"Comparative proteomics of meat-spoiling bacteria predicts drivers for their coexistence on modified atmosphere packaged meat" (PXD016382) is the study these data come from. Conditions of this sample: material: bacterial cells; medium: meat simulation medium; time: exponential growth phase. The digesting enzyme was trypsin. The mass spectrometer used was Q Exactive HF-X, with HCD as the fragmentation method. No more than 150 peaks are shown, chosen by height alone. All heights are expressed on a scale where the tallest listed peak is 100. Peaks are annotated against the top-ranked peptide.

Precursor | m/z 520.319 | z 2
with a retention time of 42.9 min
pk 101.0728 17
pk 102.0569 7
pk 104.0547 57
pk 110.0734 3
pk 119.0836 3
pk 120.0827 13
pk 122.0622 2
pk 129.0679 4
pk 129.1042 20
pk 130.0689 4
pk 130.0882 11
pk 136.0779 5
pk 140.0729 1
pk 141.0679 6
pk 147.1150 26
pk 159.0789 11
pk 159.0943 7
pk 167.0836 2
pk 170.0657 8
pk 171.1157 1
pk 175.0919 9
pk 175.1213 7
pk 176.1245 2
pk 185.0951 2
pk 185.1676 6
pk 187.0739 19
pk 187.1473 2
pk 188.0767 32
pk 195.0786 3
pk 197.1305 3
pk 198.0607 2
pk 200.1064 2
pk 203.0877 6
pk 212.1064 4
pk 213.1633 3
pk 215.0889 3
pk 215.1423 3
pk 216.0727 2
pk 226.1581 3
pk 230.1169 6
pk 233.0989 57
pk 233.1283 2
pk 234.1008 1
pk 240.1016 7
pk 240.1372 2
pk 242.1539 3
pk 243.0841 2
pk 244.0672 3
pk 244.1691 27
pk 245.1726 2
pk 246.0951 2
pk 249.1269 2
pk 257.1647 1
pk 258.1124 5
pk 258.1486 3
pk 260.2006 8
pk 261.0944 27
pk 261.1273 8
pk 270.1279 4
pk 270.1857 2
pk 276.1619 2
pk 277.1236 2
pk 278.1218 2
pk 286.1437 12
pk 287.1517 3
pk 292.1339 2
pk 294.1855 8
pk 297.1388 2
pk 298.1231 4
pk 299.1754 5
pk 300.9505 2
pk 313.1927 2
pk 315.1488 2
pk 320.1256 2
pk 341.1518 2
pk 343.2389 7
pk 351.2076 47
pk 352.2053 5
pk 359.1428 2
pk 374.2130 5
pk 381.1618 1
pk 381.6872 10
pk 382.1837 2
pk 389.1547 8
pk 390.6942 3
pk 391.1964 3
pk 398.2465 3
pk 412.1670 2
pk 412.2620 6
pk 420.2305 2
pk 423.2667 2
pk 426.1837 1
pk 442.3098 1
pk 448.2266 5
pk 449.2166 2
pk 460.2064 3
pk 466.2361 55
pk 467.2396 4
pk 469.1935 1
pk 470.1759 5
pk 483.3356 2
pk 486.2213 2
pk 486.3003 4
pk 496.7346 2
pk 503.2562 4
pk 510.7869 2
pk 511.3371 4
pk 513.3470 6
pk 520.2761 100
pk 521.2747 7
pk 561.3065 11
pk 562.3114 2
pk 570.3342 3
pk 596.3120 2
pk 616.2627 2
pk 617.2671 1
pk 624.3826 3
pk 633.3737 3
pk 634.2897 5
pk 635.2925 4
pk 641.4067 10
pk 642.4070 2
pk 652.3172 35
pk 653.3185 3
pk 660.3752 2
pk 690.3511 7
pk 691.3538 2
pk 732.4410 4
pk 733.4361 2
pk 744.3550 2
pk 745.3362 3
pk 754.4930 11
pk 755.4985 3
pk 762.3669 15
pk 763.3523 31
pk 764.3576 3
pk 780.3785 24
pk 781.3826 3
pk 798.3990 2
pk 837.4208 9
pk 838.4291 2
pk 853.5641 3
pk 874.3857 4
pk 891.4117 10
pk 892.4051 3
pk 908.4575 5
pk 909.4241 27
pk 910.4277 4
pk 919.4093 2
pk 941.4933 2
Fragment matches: y1 147.1150; y2 244.1691; y3 343.2389; y4 442.3098; y5 513.3470; y6 641.4067; y7 754.4930; y8 853.5641; b2 187.0739; b3 286.1437; y1-H2O 129.1042; y1-NH3 130.0882; y2-H2O 226.1581; y6-NH3 624.3826; a2 159.0789; a3 258.1486; Imm-Q 101.0728; Imm-E 102.0569; y2 iso1 245.1726; y6 iso1 642.4070; y7 iso1 755.4985
Proposed peptide: GEVLQAVVPK
Confidence: firm, 99%
Alternative assignments: n/a
Mods: none; Elemental formula: C47H82N12O14; Share of listed intensity explained: 18%; Bonds covered: 8 of 9; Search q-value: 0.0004; Stretches of unproven order: G1-E2